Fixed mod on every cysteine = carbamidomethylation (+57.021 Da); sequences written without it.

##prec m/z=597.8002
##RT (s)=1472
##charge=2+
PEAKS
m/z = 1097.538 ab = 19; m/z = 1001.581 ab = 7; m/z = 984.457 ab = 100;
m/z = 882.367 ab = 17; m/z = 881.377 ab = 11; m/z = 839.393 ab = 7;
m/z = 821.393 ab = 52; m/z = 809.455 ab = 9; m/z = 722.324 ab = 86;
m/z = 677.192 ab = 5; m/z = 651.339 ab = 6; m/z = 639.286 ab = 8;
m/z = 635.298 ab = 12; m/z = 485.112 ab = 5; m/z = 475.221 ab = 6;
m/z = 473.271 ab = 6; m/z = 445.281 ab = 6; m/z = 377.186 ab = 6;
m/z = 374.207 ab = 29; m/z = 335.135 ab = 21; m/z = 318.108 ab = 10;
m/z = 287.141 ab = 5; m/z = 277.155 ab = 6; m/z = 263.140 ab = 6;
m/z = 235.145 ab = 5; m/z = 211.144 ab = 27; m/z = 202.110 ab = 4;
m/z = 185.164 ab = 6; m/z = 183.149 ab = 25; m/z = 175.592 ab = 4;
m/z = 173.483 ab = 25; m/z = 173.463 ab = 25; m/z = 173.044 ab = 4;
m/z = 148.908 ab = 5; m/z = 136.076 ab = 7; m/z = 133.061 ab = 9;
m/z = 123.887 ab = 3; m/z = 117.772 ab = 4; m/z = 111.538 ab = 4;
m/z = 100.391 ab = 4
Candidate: PLYVSTACQR
Confidence in the match: confident, 99%
Modified residues: only the fixed ones; Elemental formula: C51H83N15O16S; Calculated mass: 1193.5863 Da; Error: -0.4 ppm; Matched intensity: 64%; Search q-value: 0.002; Protein match: Arginase (SJAG_03398, B6K445); Taxon: Schizosaccharomyces japonicus
Assignments: imm(Y) = 136.076; a2 = 183.149; b2 = 211.144; int YV-CO = 235.145; int YV = 263.140; int LY = 277.155; b3 = 374.207; a4 = 445.281; b4 = 473.271; y5 = 635.298; y6 = 722.324; y7 = 821.393; y8 = 984.457; y9 = 1097.538

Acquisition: The sample was prepared from Schizosaccharomyces japonicus. Conditions of this sample: material: vegetative cells; genotype: Pab2-TurboID fusion; treatment: bait: Pab2-TurboID proximity labeling; extract: streptavidin enrichment of biotinylated proteins. Digestion: trypsin. Which instrument and fragmentation? Orbitrap Fusion and HCD.